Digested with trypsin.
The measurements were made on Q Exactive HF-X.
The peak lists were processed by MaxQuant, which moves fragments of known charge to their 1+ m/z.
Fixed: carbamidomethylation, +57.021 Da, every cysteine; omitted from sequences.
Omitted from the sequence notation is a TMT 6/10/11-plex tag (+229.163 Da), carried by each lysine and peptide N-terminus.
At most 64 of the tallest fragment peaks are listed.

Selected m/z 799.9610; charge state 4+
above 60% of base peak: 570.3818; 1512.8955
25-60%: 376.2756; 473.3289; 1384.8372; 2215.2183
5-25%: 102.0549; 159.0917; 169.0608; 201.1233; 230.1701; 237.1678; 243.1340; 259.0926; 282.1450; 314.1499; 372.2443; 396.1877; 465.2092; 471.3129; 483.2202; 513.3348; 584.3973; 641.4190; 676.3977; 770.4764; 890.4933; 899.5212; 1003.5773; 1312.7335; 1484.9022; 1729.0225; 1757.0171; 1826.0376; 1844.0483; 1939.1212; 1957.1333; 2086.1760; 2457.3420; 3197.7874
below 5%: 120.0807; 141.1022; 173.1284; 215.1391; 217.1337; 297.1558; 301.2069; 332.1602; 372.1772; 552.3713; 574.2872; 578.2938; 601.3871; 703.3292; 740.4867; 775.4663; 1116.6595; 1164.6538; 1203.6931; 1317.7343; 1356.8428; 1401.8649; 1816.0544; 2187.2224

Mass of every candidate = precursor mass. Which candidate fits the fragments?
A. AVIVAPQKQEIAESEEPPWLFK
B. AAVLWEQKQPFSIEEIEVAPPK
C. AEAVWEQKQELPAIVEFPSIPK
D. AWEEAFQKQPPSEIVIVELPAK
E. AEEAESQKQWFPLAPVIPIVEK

AAVLWEQKQPFSIEEIEVAPPK, labeled B.

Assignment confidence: 0.99
Ion assignments: 570.3818: y3; 1512.8955: b9; 376.2756: y1; 2215.2183: b15; 473.3289: y2; 1384.8372: b8; 2086.1760: b14; 1844.0483: b12; 1757.0171: b11; 584.3973: b4; 230.1701: tag ion; 641.4190: y4; 1826.0376: b12-H2O; 471.3129: b3; 770.4764: b5; 1484.9022: a9; 1957.1333: b13; 243.1340: int IE; 259.0926: int EE; 2457.3420: b17; 899.5212: b6; 1939.1212: b13-H2O; 159.0917: imm(W); 1729.0225: a11; 102.0549: imm(E); 314.1499: int PFS-H2O; 372.2443: b2; 201.1233: int SI; 237.1678: y2²⁺; 2187.2224: a15; 332.1602: int PFS; 372.1772: int IEE; 1356.8428: a8; 703.3292: int PFSIEE; 215.1391: int IE-CO; 740.4867: y5; 574.2872: int PFSIE; 1816.0544: a12; 1164.6538: b16²⁺; 301.2069: b1; 552.3713: y3-H2O; 173.1284: int SI-CO; 120.0807: imm(F)